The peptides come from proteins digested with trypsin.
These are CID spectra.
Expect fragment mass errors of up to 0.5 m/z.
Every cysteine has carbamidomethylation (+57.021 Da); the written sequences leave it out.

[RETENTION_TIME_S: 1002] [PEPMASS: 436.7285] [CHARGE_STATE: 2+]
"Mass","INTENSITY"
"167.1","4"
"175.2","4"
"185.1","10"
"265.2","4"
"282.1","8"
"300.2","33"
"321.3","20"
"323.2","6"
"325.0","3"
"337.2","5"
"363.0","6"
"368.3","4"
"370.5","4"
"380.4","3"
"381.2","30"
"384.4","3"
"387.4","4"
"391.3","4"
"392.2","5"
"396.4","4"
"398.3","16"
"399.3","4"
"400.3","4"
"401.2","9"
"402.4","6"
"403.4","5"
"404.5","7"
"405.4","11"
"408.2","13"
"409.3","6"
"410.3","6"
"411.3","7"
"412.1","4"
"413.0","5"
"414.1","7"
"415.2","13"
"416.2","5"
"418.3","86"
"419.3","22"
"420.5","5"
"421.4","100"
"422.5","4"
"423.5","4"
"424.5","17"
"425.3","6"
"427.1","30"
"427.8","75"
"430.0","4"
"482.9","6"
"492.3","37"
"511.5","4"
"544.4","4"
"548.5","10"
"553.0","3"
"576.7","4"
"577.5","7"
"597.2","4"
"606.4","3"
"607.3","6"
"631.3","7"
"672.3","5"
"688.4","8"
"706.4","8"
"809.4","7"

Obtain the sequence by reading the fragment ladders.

The precursor is at m/z 436.7285, its charge is 2+, and its neutral mass is 871.442 Da.

The y series is read from the C-terminus and starts from water plus a proton (19.018):
y 185.1: +166.1 = a stretch of undetermined residues
y 492.3: +307.2 = possibly C(+57.02) + F, or C(+57.02) + M(+15.99) (order not shown)
y 607.3: +115.0 = D
y 706.4: +99.1 = V
Last y ion to whole peptide (MH+): 166.0 = a stretch of undetermined residues

Take a proton (1.007) as the start and read the b series from the N-terminus:
b 381.2: +380.2 = a stretch of undetermined residues
b 544.4: +163.2 = Y
b 631.3: +86.9 = S
b 688.4: +57.1 = G
Subtracting water and the last b ion from MH+: 166.0 = a stretch of undetermined residues

These singly charged ions give only part of the sequence: [166.0 Da]VDYSG[166.1 Da].

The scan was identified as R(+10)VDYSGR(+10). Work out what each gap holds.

166.0: R(+10), 166.109 by calculation
166.1: R(+10), 166.109 by calculation
The whole peptide comes to 871.442 Da, against 871.442 measured.

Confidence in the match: almost certain
Peak assignments: y1-H2O 167.1 | y1 185.1 | b3 381.2 | p-H2O 2+ 427.8 | y4 492.3 | b4 544.4 | y5 607.3 | b5 631.3 | b6 688.4 | y6 706.4